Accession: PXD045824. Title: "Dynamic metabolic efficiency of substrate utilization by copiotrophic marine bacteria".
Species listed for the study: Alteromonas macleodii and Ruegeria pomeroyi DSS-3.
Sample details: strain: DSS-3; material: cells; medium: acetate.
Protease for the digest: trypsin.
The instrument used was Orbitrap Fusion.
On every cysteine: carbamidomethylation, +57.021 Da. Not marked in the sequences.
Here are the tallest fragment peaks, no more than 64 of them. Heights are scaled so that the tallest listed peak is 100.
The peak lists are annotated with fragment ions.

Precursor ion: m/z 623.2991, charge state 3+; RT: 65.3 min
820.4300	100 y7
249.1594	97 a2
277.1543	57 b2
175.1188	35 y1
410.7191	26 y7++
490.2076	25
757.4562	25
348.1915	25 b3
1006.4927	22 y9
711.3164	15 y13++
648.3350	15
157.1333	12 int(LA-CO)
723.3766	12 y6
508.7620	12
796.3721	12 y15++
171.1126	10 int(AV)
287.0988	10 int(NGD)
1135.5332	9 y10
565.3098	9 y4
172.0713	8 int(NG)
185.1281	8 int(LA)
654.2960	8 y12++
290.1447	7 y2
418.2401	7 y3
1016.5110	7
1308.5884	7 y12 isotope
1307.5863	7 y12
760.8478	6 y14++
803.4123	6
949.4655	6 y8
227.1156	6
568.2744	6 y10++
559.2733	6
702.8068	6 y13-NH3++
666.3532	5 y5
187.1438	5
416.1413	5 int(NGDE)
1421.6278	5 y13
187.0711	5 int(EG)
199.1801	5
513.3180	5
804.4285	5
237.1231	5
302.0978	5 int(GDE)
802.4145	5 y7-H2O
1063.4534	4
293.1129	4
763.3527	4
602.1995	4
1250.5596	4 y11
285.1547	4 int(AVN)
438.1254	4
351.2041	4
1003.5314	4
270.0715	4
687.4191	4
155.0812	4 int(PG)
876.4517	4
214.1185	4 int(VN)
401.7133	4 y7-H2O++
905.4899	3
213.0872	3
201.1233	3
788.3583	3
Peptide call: YLAVNGDEGEPGTFKDR (99%)
Molecular formula: C81H122N22O29 | Error: +0.4 ppm | Matched intensity: 76% | Backbone bonds with an ion: 15 of 16 | Observed mass: 1866.875 Da | Residues whose order the peaks leave open: Y1-L2